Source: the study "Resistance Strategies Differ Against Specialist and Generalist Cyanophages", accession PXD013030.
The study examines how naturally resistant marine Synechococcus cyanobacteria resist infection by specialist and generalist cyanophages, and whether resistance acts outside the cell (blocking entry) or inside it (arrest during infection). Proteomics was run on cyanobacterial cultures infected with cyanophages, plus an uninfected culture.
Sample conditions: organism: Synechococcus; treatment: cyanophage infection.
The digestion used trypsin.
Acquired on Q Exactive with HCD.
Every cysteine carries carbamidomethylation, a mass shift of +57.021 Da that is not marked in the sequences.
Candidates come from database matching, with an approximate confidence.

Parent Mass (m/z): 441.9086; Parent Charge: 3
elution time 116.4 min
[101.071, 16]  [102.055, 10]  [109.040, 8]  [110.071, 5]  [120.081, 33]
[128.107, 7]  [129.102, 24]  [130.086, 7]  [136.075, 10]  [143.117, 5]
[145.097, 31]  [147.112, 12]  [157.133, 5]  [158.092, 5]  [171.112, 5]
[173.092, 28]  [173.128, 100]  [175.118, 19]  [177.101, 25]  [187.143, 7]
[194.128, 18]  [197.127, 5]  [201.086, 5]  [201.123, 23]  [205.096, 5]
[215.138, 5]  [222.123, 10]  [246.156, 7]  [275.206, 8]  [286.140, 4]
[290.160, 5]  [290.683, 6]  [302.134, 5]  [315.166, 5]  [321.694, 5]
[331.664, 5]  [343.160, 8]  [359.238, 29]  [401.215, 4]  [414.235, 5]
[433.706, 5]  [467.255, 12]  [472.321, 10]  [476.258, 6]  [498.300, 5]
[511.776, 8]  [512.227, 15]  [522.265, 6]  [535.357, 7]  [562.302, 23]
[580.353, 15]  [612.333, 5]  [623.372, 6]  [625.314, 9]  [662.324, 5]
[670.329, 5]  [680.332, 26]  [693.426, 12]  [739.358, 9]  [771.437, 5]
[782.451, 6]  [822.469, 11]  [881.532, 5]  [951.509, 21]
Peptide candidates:
* TVTAEESAFLKK	99%
Modified residues: none
Formula: C59H98N14O20
Calculated monoisotopic mass: 1322.7082 Da
Bond coverage: 8 of 11
Measured neutral mass: 1322.704 Da
Fragment assignments: 147.112 -> y1 +K | 275.206 -> y2 +K | 535.357 -> y4 +FL | 693.426 -> y6 +SA | 822.469 -> y7 +E | 951.509 -> y8 +E | 476.258 -> y8++ | 511.776 -> y9++ +A | 562.302 -> y10++ +T | 201.123 -> b2 +TV | 129.102 -> y1-H2O | 130.086 -> y1-NH3 | 467.255 -> y8-H2O++ | 173.128 -> a2 | 302.134 -> internal TAE | 102.055 -> imm(E) | 120.081 -> imm(F)